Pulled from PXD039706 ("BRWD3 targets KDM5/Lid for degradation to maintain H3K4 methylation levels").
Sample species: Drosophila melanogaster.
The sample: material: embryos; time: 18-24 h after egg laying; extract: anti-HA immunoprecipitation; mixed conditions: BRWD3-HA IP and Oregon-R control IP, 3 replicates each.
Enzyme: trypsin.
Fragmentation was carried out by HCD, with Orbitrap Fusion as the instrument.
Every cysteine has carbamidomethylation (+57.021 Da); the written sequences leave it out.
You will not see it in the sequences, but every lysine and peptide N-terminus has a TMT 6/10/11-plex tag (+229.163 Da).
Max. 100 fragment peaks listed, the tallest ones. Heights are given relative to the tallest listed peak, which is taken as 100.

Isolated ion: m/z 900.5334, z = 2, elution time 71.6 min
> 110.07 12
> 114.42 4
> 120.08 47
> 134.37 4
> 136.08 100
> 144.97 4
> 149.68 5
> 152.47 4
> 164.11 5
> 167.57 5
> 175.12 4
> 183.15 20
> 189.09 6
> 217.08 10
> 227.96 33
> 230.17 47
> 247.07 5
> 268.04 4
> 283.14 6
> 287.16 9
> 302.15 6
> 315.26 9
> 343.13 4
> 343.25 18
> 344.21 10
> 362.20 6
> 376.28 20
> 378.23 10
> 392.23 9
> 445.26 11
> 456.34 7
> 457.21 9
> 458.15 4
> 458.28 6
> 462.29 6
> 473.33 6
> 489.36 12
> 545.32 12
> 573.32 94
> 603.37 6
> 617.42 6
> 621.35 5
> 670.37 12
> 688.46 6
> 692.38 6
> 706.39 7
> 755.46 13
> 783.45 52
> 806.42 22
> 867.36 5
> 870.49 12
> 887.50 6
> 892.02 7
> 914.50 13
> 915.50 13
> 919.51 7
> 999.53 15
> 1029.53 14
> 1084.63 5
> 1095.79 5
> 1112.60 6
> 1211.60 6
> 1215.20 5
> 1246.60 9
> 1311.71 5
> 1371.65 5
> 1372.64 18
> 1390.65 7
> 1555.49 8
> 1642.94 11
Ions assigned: 376.28: y1 | 489.36: y2 | 617.42: y3 | 688.46: y4 | 343.25: b1 | 456.34: b2 | 755.46: b5 | 870.49: b6 | 999.53: b7 | 1112.60: b8 | 1311.71: b10 | 315.26: a1 | 892.02: parent-NH3++ | 230.17: intact tag
Suggested sequence: LLQGNDEIAQLK 0.99
Formula: C74[13C]8H140N18[15N]2O24; Theoretical neutral mass: 1799.0558 Da; Precursor error: -2.0 ppm; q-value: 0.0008; Protein match: UDP-glucose:glycoprotein glucosyltransferase (Uggt, Q09332); Residues: 296-307; Protein's organism: Drosophila melanogaster; Neutral mass: 1799.052 Da; Order not fixed by the main ion series: Q3-N5